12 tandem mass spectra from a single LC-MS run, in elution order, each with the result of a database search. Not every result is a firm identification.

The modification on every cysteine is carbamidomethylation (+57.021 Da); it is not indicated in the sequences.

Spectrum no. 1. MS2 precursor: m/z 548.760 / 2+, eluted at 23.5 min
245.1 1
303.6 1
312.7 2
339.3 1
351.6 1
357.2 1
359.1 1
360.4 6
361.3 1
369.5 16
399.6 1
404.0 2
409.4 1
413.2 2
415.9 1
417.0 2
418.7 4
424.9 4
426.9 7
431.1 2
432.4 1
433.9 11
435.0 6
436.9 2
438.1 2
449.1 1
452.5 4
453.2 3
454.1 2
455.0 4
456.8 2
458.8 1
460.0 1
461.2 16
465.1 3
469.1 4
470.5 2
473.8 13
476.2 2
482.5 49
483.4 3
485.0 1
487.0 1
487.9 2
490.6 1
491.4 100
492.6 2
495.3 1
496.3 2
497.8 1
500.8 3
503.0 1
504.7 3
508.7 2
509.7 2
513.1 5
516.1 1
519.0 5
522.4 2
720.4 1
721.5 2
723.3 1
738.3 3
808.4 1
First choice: none found

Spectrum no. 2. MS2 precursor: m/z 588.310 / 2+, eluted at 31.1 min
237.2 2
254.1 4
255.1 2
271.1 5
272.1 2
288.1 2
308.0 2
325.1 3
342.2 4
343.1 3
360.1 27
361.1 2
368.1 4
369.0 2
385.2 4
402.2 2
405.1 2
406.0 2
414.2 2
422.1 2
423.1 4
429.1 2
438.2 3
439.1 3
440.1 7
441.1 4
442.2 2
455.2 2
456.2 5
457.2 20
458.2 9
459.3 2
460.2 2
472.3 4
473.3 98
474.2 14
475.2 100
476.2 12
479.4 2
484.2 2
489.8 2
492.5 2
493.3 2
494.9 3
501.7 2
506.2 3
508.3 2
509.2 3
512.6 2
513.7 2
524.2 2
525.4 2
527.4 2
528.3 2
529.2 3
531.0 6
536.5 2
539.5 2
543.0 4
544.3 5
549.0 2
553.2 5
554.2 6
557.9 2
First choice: no peptide assigned

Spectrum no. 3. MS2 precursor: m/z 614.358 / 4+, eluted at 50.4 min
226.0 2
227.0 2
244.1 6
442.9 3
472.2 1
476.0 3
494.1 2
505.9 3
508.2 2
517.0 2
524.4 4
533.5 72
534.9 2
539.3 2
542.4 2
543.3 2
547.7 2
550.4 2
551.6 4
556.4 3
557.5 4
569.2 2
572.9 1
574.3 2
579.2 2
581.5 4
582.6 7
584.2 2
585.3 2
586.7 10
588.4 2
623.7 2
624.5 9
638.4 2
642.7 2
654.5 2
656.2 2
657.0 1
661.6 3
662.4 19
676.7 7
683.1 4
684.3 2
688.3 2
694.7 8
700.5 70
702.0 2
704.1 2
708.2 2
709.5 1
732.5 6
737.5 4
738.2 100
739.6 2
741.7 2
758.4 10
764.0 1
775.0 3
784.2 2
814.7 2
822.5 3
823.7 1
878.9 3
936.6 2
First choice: DQIDLNGALPEKKKKPKKSVAF, fairly high
Modifications: none
Explained intensity: 50%
Fragment assignments: y14++ 814.7 | y17+++ 624.5 | b2+ 244.1 | b5+ 585.3 | y6-NH3+ 662.4 | b2-H2O+ 226.0 | y19+++ or y12-H2O++ 700.5 | y20+++ or b7-H2O+ 738.2 | y7-H2O+ or y13++ 758.4

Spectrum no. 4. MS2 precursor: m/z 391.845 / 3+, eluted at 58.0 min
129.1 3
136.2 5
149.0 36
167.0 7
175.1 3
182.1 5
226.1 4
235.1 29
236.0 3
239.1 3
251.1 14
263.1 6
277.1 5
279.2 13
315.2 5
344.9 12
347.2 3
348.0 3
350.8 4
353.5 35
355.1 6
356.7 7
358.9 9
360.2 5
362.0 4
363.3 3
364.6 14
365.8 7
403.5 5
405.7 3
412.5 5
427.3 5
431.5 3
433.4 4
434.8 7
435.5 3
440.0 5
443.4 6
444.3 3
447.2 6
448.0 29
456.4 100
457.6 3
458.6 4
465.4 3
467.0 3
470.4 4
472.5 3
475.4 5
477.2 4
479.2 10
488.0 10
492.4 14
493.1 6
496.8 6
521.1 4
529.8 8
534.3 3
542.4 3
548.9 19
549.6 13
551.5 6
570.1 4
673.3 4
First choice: DFTHYKAEY, fairly high
Modifications: none
Explained intensity: 37%
Fragment assignments: y1+ 182.1 | y5+ 673.3 | y7++ 456.4 | y8++ 529.8 | y8+++ 353.5 | b2+ 263.1 | b4++ 251.1 | b8-H2O++ 488.0 | a2+ 235.1 | immonium Y 136.2

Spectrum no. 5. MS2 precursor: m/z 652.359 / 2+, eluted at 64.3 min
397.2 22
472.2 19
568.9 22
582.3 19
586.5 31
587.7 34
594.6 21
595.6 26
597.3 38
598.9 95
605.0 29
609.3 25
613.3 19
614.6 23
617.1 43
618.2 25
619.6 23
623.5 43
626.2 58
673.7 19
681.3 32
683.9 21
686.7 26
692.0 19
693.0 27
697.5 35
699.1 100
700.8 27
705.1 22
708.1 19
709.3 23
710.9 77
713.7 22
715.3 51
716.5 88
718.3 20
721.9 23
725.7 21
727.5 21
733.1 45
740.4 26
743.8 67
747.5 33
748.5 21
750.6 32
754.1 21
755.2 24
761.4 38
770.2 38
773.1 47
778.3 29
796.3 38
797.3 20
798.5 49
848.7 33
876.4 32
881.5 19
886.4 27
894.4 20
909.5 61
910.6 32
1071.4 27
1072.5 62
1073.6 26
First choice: unidentified

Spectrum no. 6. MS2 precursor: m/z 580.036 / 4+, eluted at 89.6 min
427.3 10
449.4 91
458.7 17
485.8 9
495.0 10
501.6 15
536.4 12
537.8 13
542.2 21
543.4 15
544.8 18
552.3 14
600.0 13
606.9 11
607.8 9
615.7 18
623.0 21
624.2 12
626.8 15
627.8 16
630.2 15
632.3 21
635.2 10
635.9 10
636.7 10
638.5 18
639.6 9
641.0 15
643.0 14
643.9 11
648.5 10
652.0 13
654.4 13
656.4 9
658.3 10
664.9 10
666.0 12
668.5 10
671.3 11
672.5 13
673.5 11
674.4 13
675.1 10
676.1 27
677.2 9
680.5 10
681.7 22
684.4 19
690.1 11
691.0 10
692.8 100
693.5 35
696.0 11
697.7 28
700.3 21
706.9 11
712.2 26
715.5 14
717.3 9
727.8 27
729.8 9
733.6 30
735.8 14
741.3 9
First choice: DYHSWGHSTVVDPFGKVIATT, fairly high
Modifications: none
Explained intensity: 11%
Fragment assignments: y6+ 632.3 | b12++ 692.8

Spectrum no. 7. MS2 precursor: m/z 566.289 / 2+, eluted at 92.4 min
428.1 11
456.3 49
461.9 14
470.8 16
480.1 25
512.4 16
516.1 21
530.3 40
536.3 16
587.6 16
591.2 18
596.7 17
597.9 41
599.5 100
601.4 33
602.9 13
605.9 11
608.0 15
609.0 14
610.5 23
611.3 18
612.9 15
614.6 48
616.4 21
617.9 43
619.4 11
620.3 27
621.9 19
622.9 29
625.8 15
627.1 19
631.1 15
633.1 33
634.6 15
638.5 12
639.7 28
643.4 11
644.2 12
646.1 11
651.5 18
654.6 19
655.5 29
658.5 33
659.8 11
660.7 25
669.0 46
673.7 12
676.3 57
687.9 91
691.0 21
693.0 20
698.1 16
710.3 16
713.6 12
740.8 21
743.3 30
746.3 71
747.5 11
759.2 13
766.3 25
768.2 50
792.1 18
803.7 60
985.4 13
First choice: unknown

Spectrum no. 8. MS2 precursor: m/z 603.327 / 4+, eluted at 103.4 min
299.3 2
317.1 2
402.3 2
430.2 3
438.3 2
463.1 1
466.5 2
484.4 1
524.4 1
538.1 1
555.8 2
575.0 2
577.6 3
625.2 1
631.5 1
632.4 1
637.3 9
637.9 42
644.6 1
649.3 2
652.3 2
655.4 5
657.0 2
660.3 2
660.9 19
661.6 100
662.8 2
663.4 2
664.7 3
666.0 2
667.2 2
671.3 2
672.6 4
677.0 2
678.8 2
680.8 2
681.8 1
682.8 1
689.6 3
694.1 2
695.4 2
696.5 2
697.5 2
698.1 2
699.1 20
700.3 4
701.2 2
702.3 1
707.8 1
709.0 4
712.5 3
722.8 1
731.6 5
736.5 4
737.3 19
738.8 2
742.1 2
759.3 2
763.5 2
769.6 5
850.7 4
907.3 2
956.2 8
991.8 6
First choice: DSNIAPLYLEKIESTFNKSIK, fairly high
Modifications: none
Explained intensity: 18%
Fragment assignments: y6+ 736.5 | y12++ 712.5 | y14++ 850.7 | y16+++ 637.3 | y17+++ 660.9 | y18+++ 699.1 | b3+ 317.1 | b4+ 430.2

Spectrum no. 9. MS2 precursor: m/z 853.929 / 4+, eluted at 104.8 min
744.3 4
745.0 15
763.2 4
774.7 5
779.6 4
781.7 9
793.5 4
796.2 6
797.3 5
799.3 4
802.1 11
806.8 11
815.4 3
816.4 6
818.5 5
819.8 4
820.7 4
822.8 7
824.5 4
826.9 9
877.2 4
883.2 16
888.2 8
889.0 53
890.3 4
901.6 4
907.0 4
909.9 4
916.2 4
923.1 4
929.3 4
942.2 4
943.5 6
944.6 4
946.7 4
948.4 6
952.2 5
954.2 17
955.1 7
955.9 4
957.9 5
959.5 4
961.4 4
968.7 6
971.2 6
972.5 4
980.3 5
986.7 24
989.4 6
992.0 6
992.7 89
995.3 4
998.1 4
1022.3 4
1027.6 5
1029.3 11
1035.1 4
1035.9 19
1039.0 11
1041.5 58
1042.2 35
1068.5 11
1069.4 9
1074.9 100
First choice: unknown

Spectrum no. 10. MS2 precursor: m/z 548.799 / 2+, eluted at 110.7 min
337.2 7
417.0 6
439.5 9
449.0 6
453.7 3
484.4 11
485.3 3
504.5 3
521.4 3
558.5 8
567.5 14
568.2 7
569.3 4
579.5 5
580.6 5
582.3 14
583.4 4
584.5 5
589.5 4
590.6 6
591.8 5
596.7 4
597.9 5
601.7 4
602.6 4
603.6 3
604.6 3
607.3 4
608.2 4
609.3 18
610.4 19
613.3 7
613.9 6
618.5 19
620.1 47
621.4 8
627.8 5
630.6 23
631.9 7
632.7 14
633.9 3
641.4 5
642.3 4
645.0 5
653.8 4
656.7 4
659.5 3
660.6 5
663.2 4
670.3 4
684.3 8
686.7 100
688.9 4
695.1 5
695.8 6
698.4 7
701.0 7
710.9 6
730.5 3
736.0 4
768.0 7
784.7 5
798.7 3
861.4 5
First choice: not identified

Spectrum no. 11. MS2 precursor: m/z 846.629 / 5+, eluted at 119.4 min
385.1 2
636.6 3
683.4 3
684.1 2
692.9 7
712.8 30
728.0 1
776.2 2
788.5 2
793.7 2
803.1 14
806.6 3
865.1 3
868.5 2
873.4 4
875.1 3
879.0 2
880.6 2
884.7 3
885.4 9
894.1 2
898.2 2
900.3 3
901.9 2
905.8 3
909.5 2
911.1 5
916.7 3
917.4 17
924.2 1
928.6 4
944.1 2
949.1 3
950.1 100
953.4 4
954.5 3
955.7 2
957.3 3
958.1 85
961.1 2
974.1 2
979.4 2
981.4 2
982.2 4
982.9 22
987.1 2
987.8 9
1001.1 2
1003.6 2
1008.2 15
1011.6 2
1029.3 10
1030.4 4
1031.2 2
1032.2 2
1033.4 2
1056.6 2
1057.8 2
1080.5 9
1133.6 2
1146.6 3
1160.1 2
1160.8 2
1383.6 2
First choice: DSTVYQERYQIPEAETIIRGTLRYQGFPEFIHCLV, low
Fragment assignments: y7+ 917.4 | b8+ 979.4

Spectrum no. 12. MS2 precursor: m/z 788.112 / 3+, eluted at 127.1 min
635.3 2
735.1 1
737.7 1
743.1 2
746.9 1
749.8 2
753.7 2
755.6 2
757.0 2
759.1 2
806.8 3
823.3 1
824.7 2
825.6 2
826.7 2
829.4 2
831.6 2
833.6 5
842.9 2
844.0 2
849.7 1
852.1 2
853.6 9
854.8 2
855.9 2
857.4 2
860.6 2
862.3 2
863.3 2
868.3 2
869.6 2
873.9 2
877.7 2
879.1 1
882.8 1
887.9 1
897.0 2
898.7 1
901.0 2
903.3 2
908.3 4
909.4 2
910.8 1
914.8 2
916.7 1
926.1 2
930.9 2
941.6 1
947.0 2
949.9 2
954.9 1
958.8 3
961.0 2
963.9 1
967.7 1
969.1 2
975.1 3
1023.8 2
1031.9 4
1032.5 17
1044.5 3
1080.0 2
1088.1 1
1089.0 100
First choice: DLTLPLPVKQVWSHTVTFIPA, fairly high
Modifications: none
Explained intensity: 49%
Fragment assignments: b17++ 958.8 | b18++ 1032.5 | b19++ 1089.0

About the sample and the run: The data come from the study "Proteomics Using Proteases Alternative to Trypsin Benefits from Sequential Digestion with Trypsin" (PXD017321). The sample under study is from Schizosaccharomyces pombe OY26. Conditions of this sample: strain: oy26; material: whole cell lysate; extract: in-gel digest with AspN. Digestion protease: Asp-N. Spectra were recorded on LTQ Orbitrap Elite using CID fragmentation. Fragments were measured at unit resolution, so match them within 0.5 m/z.